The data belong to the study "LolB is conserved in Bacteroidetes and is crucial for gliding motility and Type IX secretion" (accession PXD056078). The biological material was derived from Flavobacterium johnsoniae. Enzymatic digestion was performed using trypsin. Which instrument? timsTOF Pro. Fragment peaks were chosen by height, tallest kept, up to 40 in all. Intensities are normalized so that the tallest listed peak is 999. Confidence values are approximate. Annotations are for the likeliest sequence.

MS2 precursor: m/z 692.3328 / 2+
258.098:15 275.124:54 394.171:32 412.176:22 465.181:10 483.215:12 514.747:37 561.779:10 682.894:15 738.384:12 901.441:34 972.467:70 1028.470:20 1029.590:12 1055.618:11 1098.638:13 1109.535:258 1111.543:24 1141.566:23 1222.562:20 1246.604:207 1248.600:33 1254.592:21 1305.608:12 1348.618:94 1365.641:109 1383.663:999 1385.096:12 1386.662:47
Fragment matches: y6 738.38 | y7 +Y 901.44 | y8 +A 972.47 | y9 +H 1109.54 | y10 +H 1246.60 | b2 +HH 275.12 | b3 +H 412.18 | b4 +A 483.22 | b3-H2O 394.17
Putative peptide: HHHAYSEFVTR (99%)
Modified residues: none; Mass error: +2.2 ppm; Cleavages seen: 5 of 10; Neutral mass: 1382.651 Da; Order not fixed by the main ion series: S6-R11